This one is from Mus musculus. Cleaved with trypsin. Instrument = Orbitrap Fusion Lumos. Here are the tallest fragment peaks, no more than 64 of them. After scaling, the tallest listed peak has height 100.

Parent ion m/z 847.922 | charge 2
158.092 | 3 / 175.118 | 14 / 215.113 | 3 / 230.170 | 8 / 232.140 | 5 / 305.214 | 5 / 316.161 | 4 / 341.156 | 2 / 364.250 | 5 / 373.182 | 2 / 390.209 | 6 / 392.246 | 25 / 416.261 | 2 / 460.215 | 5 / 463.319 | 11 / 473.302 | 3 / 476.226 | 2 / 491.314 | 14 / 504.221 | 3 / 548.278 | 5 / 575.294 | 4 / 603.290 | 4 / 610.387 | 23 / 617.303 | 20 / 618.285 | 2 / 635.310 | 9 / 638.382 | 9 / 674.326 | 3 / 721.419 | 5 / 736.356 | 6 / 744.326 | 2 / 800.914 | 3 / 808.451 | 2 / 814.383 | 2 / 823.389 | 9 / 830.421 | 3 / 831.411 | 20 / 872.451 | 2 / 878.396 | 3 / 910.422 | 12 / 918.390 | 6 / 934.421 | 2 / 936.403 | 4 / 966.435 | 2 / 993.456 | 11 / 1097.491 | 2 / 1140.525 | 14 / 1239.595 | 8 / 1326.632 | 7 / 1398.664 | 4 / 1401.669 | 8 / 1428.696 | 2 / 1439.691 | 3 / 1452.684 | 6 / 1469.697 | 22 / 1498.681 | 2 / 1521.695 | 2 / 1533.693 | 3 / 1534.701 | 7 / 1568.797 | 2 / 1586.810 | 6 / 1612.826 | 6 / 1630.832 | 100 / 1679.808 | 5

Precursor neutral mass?
1693.829 Da, the result of (m/z minus 1.00728) times 2.

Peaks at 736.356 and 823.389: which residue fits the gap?
With a residue mass of 87.032, serine (S) matches the gap of 87.033.

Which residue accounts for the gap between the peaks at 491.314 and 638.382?
The two peaks differ by 147.068; this matches phenylalanine (F), residue mass 147.068.

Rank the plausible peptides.
[TMTpro]-SVFM[Oxidation]SSTSASGTGR
Probability correct: 99%
Could also be: -

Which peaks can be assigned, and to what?
b1 at 392.246, a3 at 610.387, y7-H2O at 617.303, b2 at 491.314, y12-CH4SO at 1140.525, y1 at 175.118, y10 at 910.422, a2 at 463.319, y11-CH4SO at 993.456, y9 at 823.389, y7 at 635.310, b3 at 638.382, y13-CH4SO at 1239.595, y4 at 390.209, y8 at 736.356, y5-NH3 at 460.215, intact tag at 305.214, b4-CH4SO at 721.419, a1 at 364.250, y2 at 232.140, y6 at 548.278, y3-NH3 at 316.161, y1-NH3 at 158.092, y2-NH3 at 215.113, b2-H2O at 473.302, y4-NH3 at 373.182, y7-NH3 at 618.285, b5-CH4SO at 808.451, b5 at 872.451

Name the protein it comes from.
E3 UFM1-protein ligase 1 (Ufl1, Q8CCJ3), residues 519 to 532.

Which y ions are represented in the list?
y1, y2, y4, y6, y7, y8, y9 and y10.